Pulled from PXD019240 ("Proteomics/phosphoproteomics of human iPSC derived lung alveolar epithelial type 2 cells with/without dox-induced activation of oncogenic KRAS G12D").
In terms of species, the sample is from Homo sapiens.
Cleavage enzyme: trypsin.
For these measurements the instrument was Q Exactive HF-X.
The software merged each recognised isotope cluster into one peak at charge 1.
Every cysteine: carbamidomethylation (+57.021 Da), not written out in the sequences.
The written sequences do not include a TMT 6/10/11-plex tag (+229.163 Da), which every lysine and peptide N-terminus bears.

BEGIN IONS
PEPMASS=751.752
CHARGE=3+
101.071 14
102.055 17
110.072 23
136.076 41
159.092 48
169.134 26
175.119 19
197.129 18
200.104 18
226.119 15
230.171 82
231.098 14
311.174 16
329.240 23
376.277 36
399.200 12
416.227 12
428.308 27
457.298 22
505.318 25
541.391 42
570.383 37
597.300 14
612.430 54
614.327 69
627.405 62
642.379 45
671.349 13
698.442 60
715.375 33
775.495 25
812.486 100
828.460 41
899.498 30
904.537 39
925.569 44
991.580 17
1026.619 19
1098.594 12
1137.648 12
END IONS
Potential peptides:
#1 GLGLGANLTEAQALTPTGPSR (0.99)
Elemental formula: C94[13C]4H166N27[15N]O32 | Monoisotopic mass: 2252.2327 Da | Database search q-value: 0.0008 | Organism: Homo sapiens | Measured neutral mass: 2252.234 Da | Order not fixed by the main ion series: G1-G3, A11-Q12, P16-T17, G18-S20
Marked peaks:
812.49: b7
230.17: intact tag
614.33: y6
627.41: b5
698.44: b6
925.57: b8
828.46: y8
570.38: b4
715.38: y7
899.50: y9
457.30: b3
1026.62: b9
175.12: y1
200.10: y4-NH3 2+
102.06: imm. E
231.10: internal TE
101.07: imm. Q
597.30: y6-NH3
399.20: y4-NH3
416.23: y4
1098.59: y11
1137.65: b10-H2O